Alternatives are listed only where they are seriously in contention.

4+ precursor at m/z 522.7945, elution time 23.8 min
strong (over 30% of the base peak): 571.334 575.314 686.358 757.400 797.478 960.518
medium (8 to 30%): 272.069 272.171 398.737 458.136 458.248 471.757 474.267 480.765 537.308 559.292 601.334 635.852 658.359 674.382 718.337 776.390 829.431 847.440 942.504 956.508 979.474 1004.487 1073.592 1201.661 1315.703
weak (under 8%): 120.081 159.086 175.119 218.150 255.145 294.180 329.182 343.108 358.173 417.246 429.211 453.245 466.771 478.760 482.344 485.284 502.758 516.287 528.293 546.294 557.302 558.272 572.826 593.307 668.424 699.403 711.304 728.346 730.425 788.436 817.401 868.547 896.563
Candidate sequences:
- EKHPNLQIIAGNVVTGAQAK (99%)
Modifications: none; Theoretical neutral mass: 2087.1487 Da; Error: +0.1 ppm; Share of listed intensity explained: 43%; Cleavages seen: 11 of 19; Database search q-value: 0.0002; Protein: Inosine-5'-monophosphate dehydrogenase (PPAR00522_LOCUS1861, A0A7S0UKQ8); Order not fixed by the main ion series: E1-Q7, A17-Q18, A19-K20
Peak identities:
218.150 y2+
329.182 y3-NH3+
358.173 int(TGAQ)
417.246 y4+
453.245 int(PNLQ)
471.757 b8-H2O++
474.267 y5+
480.765 b8++
537.308 b9++
557.302 y6-H2O+
572.826 b10++
575.314 y6+
601.334 b11++
658.359 b12++
674.382 y7+
829.431 b7-H2O+
847.440 b7+
942.504 b8-H2O+
960.518 b8+
1201.661 b11+
1315.703 b12+

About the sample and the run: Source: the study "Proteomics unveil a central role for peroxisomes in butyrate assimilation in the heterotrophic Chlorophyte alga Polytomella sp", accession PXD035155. The sample comes from Polytomella sp. SAG 198.80. The sample: strain: SAG 198.80; material: cells; medium: HBP medium with butyrate (1 gC/L); time: exponential growth phase. The digesting enzyme was trypsin. Spectra from Q Exactive HF.